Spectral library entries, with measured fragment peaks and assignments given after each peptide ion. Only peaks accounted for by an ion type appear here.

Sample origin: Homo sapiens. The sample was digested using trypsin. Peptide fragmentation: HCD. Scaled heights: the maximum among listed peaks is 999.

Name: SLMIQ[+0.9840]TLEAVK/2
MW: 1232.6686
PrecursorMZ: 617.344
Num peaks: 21
129.102 29 y1-H2O
130.087 69 y1-NH3
147.113 141 y1
173.129 999 a2
201.124 674 b2
217.137 410 internal-LM-CO
245.132 161 internal-LM
246.182 25 y2
317.219 116 y3
332.164 443 b3
417.253 22 a4
445.247 31 b4
446.260 86 y4
556.276 20 b5-H2O
559.348 100 y5
660.395 332 y6
770.418 20 b7-H2O
771.429 123 y7-H2O
789.437 954 y7
902.522 644 y8
1033.561 500 y9
Certainty: 99%

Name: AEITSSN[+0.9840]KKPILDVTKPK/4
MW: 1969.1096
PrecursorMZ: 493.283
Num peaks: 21
129.102 999 y1-H2O
147.113 246 y1
173.092 963 a2
187.144 207 internal-IT-CO
197.129 155 internal-IT-H2O
201.087 507 b2
215.139 478 internal-IT
226.155 157 y2-H2O
230.150 267 internal-TK
244.129 172 internal-N[+0.9840]K
244.166 612 y2
372.261 119 y3
473.309 166 y4
505.816 116 y9 2+
572.377 170 y5
687.404 317 y6
778.456 187 y14 2+
800.489 219 y7
828.980 223 y15 2+
829.482 248 y15 2+ iso1
1010.624 384 y9
Certainty: 99%

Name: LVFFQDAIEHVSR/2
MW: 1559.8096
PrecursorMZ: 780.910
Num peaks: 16
101.071 61 Imm-Q
110.072 161 Imm-H
120.081 999 Imm-F
175.119 161 y1
185.165 393 a2
213.160 439 b2
262.146 50 y2
276.135 63 internal-FQ
498.278 244 y4
519.253 51 y9-NH3 2+
627.320 227 y5
740.401 79 y6
811.446 195 y7
926.467 233 y8
1201.596 80 y10
1348.661 64 y11
Certainty: 99%

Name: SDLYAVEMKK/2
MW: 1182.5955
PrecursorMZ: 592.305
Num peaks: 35
129.102 504 y1-H2O
130.086 89 y1-NH3
136.076 390 Imm-Y
143.118 60 internal-AV-CO
147.113 120 y1
171.113 101 internal-AV
175.071 200 a2
201.123 110 internal-DL-CO
203.066 418 b2
207.112 65 internal-YA-CO
229.118 125 internal-DL
235.108 125 internal-YA
249.160 240 internal-LY-CO
257.197 67 y2-H2O
260.142 238 internal-MK
275.207 228 y2
277.154 109 internal-LY
288.155 83 a3
300.155 213 internal-AVE
316.150 506 b3
334.175 55 internal-YAV
348.192 58 internal-LYA
389.186 56 internal-EMK
406.248 300 y3
431.195 75 internal-AVEM
463.217 139 internal-DLYA
479.215 55 b4
491.276 89 y8 2+
517.282 85 y4-H2O
535.291 220 y4
550.247 57 b5
634.358 413 y5
705.395 999 y6
868.458 838 y7
981.543 203 y8
Certainty: 99%

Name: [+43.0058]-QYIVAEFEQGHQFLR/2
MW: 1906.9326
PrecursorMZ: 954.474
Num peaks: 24
335.134 999 b2
348.154 113 internal-AEF
420.223 123 a3
431.191 78 b3-NH3
435.271 99 y3
448.218 677 b3
547.286 293 b4
563.329 106 y4
618.323 118 b5
681.332 107 y11 2+
700.388 82 y5
730.865 112 y12 2+
757.409 214 y6
787.411 81 y13 2+
868.940 116 y14 2+
869.441 135 y14 2+ iso1
885.467 187 y7
945.964 94 prec-NH3 2+
1014.510 211 y8
1161.578 343 y9
1290.620 321 y10
1361.658 687 y11
1460.724 471 y12
1573.807 90 y13
Certainty: 99%